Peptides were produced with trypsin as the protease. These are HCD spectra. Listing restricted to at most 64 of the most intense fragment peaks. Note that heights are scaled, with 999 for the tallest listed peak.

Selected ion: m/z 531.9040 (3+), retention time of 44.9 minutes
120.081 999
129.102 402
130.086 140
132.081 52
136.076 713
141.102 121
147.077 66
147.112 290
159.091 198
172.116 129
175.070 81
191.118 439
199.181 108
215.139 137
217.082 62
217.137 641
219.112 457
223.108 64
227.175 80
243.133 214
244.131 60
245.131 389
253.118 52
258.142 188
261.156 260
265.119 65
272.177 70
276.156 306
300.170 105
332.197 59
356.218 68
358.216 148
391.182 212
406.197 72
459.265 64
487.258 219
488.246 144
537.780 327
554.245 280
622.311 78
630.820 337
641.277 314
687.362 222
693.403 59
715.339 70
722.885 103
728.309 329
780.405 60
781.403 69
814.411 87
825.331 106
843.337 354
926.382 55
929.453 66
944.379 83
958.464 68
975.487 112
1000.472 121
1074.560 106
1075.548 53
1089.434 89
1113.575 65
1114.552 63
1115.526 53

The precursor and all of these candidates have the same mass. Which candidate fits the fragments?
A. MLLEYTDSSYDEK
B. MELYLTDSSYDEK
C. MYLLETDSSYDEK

A, namely MLLEYTDSSYDEK. Matches among the b and y ions: 11 for A, 8 for B and 8 for C.

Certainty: 0.99
Explained peaks: 129.102 is y1-18; 130.086 is y1-17; 136.076 is Y immonium; 147.077 is int. SS-28; 147.112 is y1; 175.070 is int. SS; 199.181 is int. LL-28; 215.139 is int. LE-28; 217.082 is int. TD; 217.137 is a2; 227.175 is int. LL; 243.133 is int. LE; 245.131 is b2; 258.142 is y2-18; 265.119 is int. YT; 276.156 is y2; 356.218 is int. LLE; 358.216 is b3; 391.182 is y3; 406.197 is int. LEY; 459.265 is a4; 487.258 is b4; 554.245 is y4; 641.277 is y5; 728.309 is y6; 825.331 is y7-18; 843.337 is y7; 944.379 is y8; 1089.434 is y9-18